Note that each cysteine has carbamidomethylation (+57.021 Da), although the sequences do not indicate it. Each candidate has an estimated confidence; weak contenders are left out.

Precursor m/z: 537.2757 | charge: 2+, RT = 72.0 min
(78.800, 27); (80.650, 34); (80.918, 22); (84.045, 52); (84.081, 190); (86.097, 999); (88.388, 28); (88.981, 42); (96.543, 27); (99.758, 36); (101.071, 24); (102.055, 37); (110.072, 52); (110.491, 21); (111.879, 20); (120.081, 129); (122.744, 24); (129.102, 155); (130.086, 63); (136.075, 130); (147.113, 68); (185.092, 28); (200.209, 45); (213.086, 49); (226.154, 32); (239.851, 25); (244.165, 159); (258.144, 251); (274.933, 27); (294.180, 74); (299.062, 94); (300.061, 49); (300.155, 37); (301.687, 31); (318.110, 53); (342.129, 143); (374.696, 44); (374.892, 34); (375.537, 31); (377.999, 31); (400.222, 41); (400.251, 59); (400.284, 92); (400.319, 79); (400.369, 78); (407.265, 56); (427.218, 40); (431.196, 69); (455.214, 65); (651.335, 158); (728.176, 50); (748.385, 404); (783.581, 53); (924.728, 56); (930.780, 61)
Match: [Gln->pyro-Glu]-QTIPDELFK
Probability correct: 98%
Formula: C50H76N10O16
Monoisotopic mass: 1072.5441 Da
Matched intensity: 58%
Backbone bonds with an ion: 6 of 8
From protein: RNA helicase (G4V8E4)
Location: 441-449
Species: Schistosoma mansoni
Precursor neutral mass: 1072.537 Da
Order not fixed by the main ion series: Q1-T2, D5-E6
Ion assignments:
84.045: a1
84.081: immonium K-NH3
86.097: immonium L/I
101.071: immonium Q
102.055: immonium E
120.081: immonium F
129.102: y1-H2O
130.086: y1-NH3
147.113: y1
185.092: a2
213.086: b2
294.180: y2
342.129: internal-PDE
374.696: y6++
407.265: y3
427.218: internal-TIPD
455.214: internal-IPDE
651.335: y5
748.385: y6

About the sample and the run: Species: Schistosoma mansoni. Experimental condition: material: esophageal fragment of adult worm; time: adult, 45 days after mouse infection. Protease used: trypsin. Data were collected on Q Exactive HF.